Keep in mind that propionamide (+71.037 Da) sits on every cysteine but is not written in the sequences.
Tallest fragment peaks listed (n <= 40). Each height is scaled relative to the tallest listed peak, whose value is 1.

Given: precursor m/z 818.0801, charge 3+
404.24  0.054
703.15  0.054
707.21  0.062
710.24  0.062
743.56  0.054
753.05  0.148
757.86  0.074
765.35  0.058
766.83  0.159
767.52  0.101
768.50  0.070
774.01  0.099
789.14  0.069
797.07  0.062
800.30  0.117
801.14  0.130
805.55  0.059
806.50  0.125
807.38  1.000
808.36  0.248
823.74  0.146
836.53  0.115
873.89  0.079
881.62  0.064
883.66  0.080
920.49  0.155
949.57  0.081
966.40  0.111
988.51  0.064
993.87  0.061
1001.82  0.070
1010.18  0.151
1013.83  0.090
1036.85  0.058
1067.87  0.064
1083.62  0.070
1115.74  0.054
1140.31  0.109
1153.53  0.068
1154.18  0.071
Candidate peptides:
1) KQLLDAVLSFSSDQLPEDM(ox)ATK (confidence 90%)
PTMs: oxidation on M19 | Formula: C106H174N26O38S | Precursor error: -0.7 ppm | Share of listed intensity explained: 47% | Order not shown by the fragments: K1-L8, S9-F10, S11-D13, E17-M19, A20-K22
Fragment assignments: y7 = 807.38 | y7 isotope = 808.36 | b14(2+) = 766.83 | y8 = 920.49 | b15(2+) = 823.74 | y16-18(2+) = 883.66 | b8 = 881.62 | b19(2+) = 1067.87 | y6 = 710.24 | b10 = 1115.74 | b13(2+) = 703.15 | y7(2+) = 404.24

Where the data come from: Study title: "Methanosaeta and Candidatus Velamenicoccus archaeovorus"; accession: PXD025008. Metaproteomics of a methanogenic limonene-degrading enrichment culture containing Methanosaeta and the Omnitrophica (OP3) epibiont Candidatus Velamenicoccus archaeovorus, to study its predatory metabolism. Two replicate cultures were split by differential centrifugation into three cell fractions (10kS cells, 100S aggregates, 100S cells), each separated by SDS-PAGE into 10 gel slices. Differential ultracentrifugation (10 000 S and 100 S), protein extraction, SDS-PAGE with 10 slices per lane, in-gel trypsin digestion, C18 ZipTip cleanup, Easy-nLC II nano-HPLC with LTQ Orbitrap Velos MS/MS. Experimental condition: run type: fraction series; organism: Methanosaeta and Candidatus Velamenicoccus archaeovorus (enrichment culture); material: cells; medium: methanogenic medium with limonene as carbon source; extract: 10 000 S pellet (10kS cells); fraction: gel slice 04. Cleavage enzyme: trypsin. The mass spectrometer used was LTQ Orbitrap Velos, with CID as the fragmentation method. Fragment masses are of low resolution, good to about 0.5 m/z.